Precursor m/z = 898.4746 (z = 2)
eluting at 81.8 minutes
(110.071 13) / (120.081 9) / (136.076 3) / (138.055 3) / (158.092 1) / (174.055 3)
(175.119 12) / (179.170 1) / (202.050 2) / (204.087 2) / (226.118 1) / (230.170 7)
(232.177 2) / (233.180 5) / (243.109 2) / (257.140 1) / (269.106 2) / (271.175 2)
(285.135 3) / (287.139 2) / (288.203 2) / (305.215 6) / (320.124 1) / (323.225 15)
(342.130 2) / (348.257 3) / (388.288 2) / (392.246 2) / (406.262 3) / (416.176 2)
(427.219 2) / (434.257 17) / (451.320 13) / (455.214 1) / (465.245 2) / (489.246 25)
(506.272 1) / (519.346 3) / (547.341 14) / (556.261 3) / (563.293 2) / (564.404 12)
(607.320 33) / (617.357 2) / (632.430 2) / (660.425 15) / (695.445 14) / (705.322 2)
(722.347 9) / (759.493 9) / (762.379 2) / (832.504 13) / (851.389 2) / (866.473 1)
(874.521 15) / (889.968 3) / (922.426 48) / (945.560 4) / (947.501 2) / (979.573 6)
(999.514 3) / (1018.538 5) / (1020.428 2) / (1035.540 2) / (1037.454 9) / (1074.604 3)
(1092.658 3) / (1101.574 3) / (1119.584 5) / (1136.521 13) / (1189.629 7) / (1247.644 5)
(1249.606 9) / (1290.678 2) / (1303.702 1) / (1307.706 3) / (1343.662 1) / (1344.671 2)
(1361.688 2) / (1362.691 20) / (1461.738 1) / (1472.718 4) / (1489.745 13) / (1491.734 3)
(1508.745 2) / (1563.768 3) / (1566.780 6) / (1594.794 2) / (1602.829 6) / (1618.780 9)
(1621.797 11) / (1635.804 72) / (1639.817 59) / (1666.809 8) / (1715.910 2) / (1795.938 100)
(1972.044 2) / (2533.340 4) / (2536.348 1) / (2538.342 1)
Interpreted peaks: 1795.938 precursor+, 922.426 y7+, 607.320 y4+, 489.246 y3-NH3+, 1362.691 y11+, 434.257 b1+, 874.521 b5+, 660.425 b3+, 547.341 b2+, 1136.521 y9+, 175.119 y1+, 722.347 y5+, 1037.454 y8+, 1249.606 y10+, 759.493 b4+, 1189.629 b8+, 305.215 intact tag, 945.560 b6+, 406.262 a1+, 1074.604 b7+, 889.968 precursor-NH3++, 519.346 a2+, 632.430 a3+, 288.203 y2+, 1020.428 y8-NH3+, 1508.745 b10+, 271.175 y2-NH3+, 851.389 y6+, 1290.678 b9+, 705.322 y5-NH3+, 1344.671 y11-H2O+, 506.272 y3+, 158.092 y1-NH3+
Rank 1: [+304.2071]-ELIVDAEDTW[+31.9898]IR, 0.90
Modified residues: a TMTpro tag on the N-terminus and dioxidation on W10 | Elemental formula: C73[13C]7H127N17[15N]2O27 | Theoretical neutral mass: 1794.9324 Da | Bond coverage: 11 of 11 | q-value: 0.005 | Protein's organism: Rattus norvegicus | Precursor neutral mass: 1794.935 Da | Order taken from the database: none

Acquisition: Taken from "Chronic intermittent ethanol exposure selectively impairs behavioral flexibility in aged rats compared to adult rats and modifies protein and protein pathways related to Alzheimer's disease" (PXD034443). Biological source: Rattus norvegicus. Sample details: material: hippocampus; time: aged (70 weeks old at start); tmt mix: ethanol gavage and water gavage rats; fraction: 14. Digestion protease: trypsin. Tandem mass spectra were obtained on Q Exactive HF.